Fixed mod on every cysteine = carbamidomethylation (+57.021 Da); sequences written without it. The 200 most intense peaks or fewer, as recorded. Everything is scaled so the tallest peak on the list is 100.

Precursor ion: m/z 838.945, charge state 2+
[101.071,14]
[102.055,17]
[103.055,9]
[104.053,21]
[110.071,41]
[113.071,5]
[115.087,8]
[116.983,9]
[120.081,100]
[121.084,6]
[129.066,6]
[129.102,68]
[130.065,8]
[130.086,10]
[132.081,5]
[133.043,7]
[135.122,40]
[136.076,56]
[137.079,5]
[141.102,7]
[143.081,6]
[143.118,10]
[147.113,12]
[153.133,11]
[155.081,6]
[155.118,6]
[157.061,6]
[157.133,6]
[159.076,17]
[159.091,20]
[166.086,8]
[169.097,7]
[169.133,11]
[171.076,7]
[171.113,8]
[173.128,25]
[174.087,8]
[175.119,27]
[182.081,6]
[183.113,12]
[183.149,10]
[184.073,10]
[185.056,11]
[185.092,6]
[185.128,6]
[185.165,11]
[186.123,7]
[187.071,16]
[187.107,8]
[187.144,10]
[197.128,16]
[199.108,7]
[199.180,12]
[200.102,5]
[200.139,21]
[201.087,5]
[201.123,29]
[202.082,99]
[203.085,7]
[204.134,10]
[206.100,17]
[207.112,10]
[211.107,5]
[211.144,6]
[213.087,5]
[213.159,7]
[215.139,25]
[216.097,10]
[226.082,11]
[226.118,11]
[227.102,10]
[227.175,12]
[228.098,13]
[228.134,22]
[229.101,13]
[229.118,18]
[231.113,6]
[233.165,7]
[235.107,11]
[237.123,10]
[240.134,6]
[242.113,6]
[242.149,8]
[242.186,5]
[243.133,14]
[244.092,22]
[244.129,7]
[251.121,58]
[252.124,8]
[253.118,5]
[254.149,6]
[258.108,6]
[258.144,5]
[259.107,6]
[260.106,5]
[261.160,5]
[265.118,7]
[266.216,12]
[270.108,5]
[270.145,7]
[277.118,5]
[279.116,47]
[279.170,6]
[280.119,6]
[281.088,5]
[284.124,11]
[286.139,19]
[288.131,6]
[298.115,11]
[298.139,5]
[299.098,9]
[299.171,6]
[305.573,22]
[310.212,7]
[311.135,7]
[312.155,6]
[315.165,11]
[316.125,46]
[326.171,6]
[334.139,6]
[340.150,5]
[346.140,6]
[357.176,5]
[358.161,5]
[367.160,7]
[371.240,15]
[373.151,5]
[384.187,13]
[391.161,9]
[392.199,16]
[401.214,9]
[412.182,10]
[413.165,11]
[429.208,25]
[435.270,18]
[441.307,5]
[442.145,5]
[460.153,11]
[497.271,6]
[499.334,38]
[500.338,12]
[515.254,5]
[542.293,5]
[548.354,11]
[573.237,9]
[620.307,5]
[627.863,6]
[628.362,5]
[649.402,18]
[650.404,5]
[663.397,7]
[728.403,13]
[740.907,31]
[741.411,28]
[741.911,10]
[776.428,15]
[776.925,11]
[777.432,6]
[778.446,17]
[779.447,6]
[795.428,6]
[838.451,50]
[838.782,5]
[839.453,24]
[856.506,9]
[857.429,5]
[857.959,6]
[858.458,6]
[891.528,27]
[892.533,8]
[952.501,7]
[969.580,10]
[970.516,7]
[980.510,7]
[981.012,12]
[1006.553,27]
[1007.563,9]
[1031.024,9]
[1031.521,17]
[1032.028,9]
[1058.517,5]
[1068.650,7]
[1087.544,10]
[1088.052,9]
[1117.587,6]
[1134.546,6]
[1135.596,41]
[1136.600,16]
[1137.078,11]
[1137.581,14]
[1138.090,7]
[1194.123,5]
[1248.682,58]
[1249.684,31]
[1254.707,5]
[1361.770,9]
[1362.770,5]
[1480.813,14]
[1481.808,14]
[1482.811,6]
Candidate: NSNILEDLETLRLF
Posterior probability: 99%
PTMs: none; Intensity explained: 28%; Bonds covered: 12 of 13; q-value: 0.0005; Peptide ends: one end was not made by the enzyme
Fragment ions:
imm F	120.081
b2	202.082
y10	1248.682
b3	316.125
y9	1135.596
y10 13C	1249.684
y8	1006.553
y7	891.528
b4	429.208
y3	435.270
y5	649.402
y6	778.446
imm E	102.055
y9 13C	1136.600
int TLR	371.240
b2-NH3	185.056
y4	548.354
b3-H2O	298.115
int SNI	315.165
b2-H2O	184.073
b4-NH3	412.182
a4	401.214
b3-NH3	299.098
y11	1361.770
y8 13C	1007.563
a2	174.087
y7 13C	892.533
y1	166.086
b2 13C	203.085
a3	288.131
imm F 13C	121.084
y6 13C	779.447
y2	279.170
y9-H2O	1117.587
int LED	358.161
int LED-H2O	340.150
y11 13C	1362.770
b5	542.293
y2-H2O	261.160
y5 13C	650.404

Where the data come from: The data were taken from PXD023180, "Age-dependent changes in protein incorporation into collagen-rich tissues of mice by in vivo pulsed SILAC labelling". Sample from Mus musculus. Experimental condition: treatment: pulsed SILAC heavy lysine diet. Enzymatic digestion was performed using trypsin. Acquired with HCD fragmentation.